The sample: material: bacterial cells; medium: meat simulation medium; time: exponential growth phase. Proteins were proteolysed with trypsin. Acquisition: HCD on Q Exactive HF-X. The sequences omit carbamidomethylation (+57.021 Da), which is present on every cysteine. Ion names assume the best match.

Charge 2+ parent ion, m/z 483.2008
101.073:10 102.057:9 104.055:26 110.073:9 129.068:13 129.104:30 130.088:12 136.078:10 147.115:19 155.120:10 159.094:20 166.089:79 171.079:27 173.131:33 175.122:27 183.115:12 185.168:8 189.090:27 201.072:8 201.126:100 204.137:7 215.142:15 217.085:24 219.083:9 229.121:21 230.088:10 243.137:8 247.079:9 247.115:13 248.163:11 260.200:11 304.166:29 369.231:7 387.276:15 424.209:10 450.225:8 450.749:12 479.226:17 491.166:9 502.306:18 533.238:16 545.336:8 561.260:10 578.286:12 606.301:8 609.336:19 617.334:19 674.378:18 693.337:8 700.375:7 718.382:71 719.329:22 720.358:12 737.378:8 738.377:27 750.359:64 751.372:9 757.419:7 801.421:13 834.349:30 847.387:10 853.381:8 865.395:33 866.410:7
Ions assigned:
  175.122 y1
  304.166 y2
  533.238 y4
  834.349 y6
  247.079 b2
  219.083 a2
  102.057 imm(E)
  104.055 imm(M)
  159.094 imm(W)
Best hit: MDWNDER
Confidence: probable, 90%
PTMs: none; Molecular formula: C39H56N12O15S; Monoisotopic mass: 964.3709 Da; Error: +16.7 ppm; Explained intensity: 15%; Bonds covered: 5 of 6; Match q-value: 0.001; Taxon: Carnobacterium maltaromaticum; Precursor neutral mass: 964.387 Da; Order not shown by the fragments: N4-D5
Apparently also in the isolation window: VM[Oxidation]TDDVIR [z=2] - b2 247.115, y3 387.276, y4 502.306, y5 617.334, y6 718.382